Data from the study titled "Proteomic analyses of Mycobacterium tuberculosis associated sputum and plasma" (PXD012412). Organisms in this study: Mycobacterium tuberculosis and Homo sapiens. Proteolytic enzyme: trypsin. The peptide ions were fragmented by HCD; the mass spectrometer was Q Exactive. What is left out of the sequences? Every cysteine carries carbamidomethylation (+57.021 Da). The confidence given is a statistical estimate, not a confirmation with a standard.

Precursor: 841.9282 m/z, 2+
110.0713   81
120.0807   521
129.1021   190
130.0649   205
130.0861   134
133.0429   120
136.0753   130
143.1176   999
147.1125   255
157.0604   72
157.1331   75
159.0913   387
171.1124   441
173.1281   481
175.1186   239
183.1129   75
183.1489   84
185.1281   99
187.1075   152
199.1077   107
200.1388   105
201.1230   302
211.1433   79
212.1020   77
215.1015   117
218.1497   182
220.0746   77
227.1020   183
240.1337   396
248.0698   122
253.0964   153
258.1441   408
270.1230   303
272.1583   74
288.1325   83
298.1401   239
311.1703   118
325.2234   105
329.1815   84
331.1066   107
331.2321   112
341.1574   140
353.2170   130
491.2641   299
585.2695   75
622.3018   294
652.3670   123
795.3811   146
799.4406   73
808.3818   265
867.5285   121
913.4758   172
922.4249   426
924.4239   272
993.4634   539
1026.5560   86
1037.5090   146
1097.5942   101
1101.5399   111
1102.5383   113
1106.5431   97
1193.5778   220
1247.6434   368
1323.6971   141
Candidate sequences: {"YRGISLANWMCLAK": "almost certain, 99%"}
Formula: C75H119N21O19S2; Precursor mass error: -0.8 ppm; Intensity explained: 39%; Cleavages seen: 10 of 13; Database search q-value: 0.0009; Measured neutral mass: 1681.842 Da; Cleavage: one end was not made by the enzyme
What each peak is: 147.1125: y1+; 218.1497: y2+; 331.2321: y3+; 491.2641: y4+; 622.3018: y5+; 808.3818: y6+; 922.4249: y7+; 993.4634: y8+; 1106.5431: y9+; 1193.5778: y10+; 129.1021: y1-H2O+; 130.0861: y1-NH3+; 200.1388: y2-H2O+; 201.1230: y2-NH3+; 240.1337: int(GIS-H2O); 258.1441: int(GIS); 272.1583: int(SLA); 133.0429: immonium C(cam); 136.0753: immonium Y; 159.0913: immonium W